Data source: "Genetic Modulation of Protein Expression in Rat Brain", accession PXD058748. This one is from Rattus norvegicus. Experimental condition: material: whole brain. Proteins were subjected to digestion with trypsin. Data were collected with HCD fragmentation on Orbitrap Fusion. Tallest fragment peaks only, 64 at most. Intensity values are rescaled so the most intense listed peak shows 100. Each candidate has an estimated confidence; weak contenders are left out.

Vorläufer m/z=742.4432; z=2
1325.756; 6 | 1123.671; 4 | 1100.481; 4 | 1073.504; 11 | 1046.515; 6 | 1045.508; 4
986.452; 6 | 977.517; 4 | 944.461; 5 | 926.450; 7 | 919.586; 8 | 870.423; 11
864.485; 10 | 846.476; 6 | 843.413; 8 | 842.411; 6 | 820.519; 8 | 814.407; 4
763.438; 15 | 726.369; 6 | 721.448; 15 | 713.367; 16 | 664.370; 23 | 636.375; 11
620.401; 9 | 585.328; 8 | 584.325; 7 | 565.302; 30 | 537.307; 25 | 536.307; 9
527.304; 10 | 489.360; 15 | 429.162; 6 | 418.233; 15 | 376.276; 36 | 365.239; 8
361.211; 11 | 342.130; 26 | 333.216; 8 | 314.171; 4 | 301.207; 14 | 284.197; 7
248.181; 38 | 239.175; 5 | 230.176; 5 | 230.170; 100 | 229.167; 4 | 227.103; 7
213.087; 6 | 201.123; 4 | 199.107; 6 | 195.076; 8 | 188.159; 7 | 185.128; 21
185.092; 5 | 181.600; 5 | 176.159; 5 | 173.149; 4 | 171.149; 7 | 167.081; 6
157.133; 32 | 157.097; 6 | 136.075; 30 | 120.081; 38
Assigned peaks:
- 120.081: Imm-F
- 230.170: whole tag
- 333.216: a1
- 361.211: b1
- 376.276: y1
- 418.233: b2
- 489.360: y2
- 537.307: a3
- 565.302: b3
- 620.401: y3
- 636.375: a4
- 664.370: b4
- 721.448: y4
- 763.438: b5
- 820.519: y5
- 846.476: b6-H2O
- 864.485: b6
- 919.586: y6
- 977.517: b7-H2O
- 1123.671: y8
Peptide matches:
1) [TMT6plex]-MGFVVTMLK[TMT6plex] 99%
Elemental formula: C63[13C]8H120N12[15N]2O15S2; Mass error: +0.7 ppm; Intensity explained: 49%; Cleavages seen: 8 of 8; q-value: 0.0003; Order not shown by the fragments: none